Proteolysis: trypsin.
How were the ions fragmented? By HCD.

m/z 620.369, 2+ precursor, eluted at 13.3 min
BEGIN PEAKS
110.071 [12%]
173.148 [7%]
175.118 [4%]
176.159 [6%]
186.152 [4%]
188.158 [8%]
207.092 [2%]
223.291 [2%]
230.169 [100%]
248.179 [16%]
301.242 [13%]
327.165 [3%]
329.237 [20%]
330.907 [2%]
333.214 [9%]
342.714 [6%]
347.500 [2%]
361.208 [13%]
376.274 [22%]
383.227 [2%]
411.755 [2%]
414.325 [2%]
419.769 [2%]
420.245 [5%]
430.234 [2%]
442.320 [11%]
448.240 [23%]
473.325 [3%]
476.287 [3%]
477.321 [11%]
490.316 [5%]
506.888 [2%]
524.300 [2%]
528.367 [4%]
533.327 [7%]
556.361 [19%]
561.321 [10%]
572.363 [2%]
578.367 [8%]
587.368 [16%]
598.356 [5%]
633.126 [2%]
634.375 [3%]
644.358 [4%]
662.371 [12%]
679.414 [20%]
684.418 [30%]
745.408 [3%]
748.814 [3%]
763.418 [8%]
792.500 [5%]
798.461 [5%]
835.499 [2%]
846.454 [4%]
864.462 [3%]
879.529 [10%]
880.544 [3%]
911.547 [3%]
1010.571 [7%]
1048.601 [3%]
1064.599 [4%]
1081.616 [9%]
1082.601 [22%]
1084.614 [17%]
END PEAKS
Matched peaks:
mz,ion
376.27,y1 +K[+229.1629]
477.32,y2 +T
578.37,y3 +T
679.41,y4 +T
792.50,y5 +I
879.53,y6 +S
361.21,b1 +[+229.1629]-M
448.24,b2 +S
561.32,b3 +I
662.37,b4 +T
763.42,b5 +T
864.46,b6 +T
430.23,b2-H2O
644.36,b4-H2O
745.41,b5-H2O
846.45,b6-H2O
333.21,a1
420.25,a2
533.33,a3
634.38,a4
230.17,tag ion
Candidate: [+229.1629]-MSITTTK[+229.1629], 0.99
Mods: a TMT 6/10/11-plex tag on the N-terminus and a TMT 6/10/11-plex tag on K7
Explained intensity: 49%
Measured neutral mass: 1238.723 Da